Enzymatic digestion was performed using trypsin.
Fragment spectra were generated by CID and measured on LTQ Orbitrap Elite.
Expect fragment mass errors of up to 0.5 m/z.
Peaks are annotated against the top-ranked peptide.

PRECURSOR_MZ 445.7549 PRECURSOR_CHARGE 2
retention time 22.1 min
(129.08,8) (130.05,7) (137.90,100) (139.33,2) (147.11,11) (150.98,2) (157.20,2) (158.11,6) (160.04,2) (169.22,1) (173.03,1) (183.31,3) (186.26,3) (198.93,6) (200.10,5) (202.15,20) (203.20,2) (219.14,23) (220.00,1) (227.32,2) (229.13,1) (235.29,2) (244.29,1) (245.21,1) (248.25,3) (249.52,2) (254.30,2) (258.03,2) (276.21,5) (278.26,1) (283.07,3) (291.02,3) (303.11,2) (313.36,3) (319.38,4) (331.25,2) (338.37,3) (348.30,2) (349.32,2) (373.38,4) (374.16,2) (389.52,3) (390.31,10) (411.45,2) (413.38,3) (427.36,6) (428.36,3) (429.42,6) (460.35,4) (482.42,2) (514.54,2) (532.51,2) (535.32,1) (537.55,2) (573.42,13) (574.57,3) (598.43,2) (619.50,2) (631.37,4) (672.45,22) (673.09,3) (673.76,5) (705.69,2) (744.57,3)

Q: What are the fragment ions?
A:
ion	m/z
y1	147.11
y3	373.38
y5	573.42
y6	672.45
b2	219.14
b6	631.37
b7	744.57
y1-H2O	129.08
b2-NH3	202.15
y5 iso1	574.57

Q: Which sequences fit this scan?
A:
1. AM(+15.99)VAEIIK	0.98

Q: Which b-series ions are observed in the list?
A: b2, b6 and b7.

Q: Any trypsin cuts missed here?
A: None were missed.

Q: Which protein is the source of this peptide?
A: L-lactate dehydrogenase (Ldhal6b, Q8BVP2), residues 169 to 176.

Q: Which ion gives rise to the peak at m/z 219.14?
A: You are looking at b2 at m/z 219.14, which corresponds to the first 2 residues (AM), charge 1+.